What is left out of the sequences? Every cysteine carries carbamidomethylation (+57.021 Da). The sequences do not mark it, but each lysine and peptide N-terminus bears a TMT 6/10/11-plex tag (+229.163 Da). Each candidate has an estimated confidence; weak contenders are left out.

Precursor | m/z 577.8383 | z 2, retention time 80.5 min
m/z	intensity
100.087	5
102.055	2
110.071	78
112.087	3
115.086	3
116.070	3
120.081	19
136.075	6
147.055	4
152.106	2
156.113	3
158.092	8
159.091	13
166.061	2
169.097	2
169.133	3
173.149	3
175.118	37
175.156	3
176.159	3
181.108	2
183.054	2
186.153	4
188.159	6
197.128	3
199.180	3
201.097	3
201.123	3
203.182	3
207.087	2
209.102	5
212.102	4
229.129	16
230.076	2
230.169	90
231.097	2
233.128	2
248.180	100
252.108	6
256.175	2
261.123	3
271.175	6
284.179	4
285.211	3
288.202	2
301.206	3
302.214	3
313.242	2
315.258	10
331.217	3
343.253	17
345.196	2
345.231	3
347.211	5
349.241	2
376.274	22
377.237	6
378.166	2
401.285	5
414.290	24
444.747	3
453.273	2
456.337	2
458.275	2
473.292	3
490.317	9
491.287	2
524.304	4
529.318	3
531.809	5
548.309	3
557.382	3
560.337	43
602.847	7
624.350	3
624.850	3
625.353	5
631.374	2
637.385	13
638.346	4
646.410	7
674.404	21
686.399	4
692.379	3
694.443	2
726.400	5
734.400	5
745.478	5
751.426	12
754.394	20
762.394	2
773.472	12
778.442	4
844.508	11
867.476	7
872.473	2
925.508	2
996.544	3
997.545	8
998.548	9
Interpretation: FFTEILR
Assignment confidence: good
Modified residues: only the fixed ones
Molecular formula: C53[13C]4H88N11[15N]O13
Theoretical neutral mass: 1153.6698 Da
Share of listed intensity explained: 27%
Cleavages seen: 6 of 6
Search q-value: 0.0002
From protein: Trafficking protein particle complex subunit 12 (Trappc12, Q8K2L8)
Taxon: Mus musculus
Neutral mass: 1153.662 Da
Residues the ladder does not order: none
Matched peaks: imm E at 102.055 | imm R-NH3 at 112.087 | imm F at 120.081 | y1-NH3 at 158.092 | y1 at 175.118 | intact tag at 230.169 | y2-NH3 at 271.175 | y2 at 288.202 | a1 at 349.241 | b1 at 377.237 | y3 at 401.285 | b2 at 524.304 | b3 at 625.353 | y5 at 631.374 | a4 at 726.400 | b4 at 754.394 | y6 at 778.442 | b5 at 867.476

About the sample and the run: The sample was prepared from Mus musculus. Experimental condition: material: CD4+ T cell blasts; extract: streptavidin affinity purification; mixed: p110δ-AviTag vs control pull-down, unstimulated vs TCR-stimulated. The digesting enzyme was trypsin. Spectra from Q Exactive Plus, fragmentation method HCD.